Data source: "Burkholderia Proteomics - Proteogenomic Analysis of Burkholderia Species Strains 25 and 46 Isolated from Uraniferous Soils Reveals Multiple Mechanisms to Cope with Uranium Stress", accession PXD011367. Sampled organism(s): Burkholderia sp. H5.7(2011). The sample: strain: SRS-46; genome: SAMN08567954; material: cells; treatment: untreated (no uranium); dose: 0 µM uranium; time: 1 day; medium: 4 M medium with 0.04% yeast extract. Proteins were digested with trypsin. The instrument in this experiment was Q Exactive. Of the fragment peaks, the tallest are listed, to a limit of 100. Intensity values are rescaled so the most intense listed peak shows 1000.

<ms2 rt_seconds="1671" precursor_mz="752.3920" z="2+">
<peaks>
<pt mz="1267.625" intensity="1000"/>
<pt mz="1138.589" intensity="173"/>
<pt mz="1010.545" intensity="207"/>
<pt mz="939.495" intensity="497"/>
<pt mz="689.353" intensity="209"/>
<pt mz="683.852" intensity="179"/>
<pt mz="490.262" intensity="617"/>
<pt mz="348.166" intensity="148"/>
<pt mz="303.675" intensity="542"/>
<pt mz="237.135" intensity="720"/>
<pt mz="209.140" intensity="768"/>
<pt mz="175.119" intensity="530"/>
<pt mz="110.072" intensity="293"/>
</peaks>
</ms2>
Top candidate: HVEQAHLTDQVAR
Assignment confidence: 99%
PTMs: none
Bond coverage: 7 of 12
Precursor neutral mass: 1502.769 Da
Peak identities:
* 110.072 = imm(H)
* 175.119 = y1
* 209.140 = a2
* 237.135 = b2
* 348.166 = b3-H2O
* 683.852 = y12(2+)
* 689.353 = y6
* 939.495 = y8
* 1010.545 = y9
* 1138.589 = y10
* 1267.625 = y11